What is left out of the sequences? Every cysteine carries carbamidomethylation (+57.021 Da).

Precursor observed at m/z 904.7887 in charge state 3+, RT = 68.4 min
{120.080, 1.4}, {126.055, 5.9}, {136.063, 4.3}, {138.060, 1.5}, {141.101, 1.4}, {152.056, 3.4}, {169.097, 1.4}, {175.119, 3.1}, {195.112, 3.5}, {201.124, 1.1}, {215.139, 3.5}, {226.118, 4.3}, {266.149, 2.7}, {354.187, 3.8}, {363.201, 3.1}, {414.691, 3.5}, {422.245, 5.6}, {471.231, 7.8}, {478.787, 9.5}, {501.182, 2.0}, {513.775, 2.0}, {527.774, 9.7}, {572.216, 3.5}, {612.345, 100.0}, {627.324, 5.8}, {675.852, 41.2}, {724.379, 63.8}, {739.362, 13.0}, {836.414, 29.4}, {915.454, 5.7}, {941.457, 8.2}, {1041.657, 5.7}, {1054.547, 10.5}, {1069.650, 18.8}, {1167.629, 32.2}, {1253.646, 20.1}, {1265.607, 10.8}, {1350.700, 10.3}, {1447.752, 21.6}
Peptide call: S[Phospho]RQPS[Phospho]PLLLLPPPAGLTSDPGPSVR
Est. probability: 90%
PTMs: phosphorylation on S1 and phosphorylation on S5
Elemental formula: C114H192N32O40P2
Precursor mass error: -0.2 ppm
Share of listed intensity explained: 78%
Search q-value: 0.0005
Taxon: Homo sapiens
Measured neutral mass: 2711.344 Da
Assigned peaks:
{120.080, 1.4} ?, {126.055, 5.9} ?, {136.063, 4.3} ?, {138.060, 1.5} ?, {141.101, 1.4} internal-PA-CO, {152.056, 3.4} ?, {169.097, 1.4} internal-PA, {175.119, 3.1} y1, {195.112, 3.5} internal-PP, {201.124, 1.1} ?, {215.139, 3.5} internal-LT, {226.118, 4.3} internal-QP, {266.149, 2.7} internal-PPA, {354.187, 3.8} b3-H3PO4, {363.201, 3.1} internal-PPPA, {414.691, 3.5} b7-H3PO4 2+, {422.245, 5.6} ?, {471.231, 7.8} b8-H3PO4 2+, {478.787, 9.5} ?, {501.182, 2.0} ?, {513.775, 2.0} ?, {527.774, 9.7} b9-H3PO4 2+, {572.216, 3.5} ?, {612.345, 100.0} y6, {627.324, 5.8} y13 2+, {675.852, 41.2} y14 2+, {724.379, 63.8} y15 2+, {739.362, 13.0} ?, {836.414, 29.4} ?, {915.454, 5.7} y9, {941.457, 8.2} b8-H3PO4, {1041.657, 5.7} ?, {1054.547, 10.5} b9-H3PO4, {1069.650, 18.8} ?, {1167.629, 32.2} b10-H3PO4, {1253.646, 20.1} y13, {1265.607, 10.8} b10, {1350.700, 10.3} y14, {1447.752, 21.6} y15

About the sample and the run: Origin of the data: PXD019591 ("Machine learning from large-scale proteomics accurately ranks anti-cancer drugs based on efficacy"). The sample was sourced from Homo sapiens. Conditions of this sample: material: cancer cell line. The peptides come from proteins digested with trypsin. Measured on Q Exactive Plus.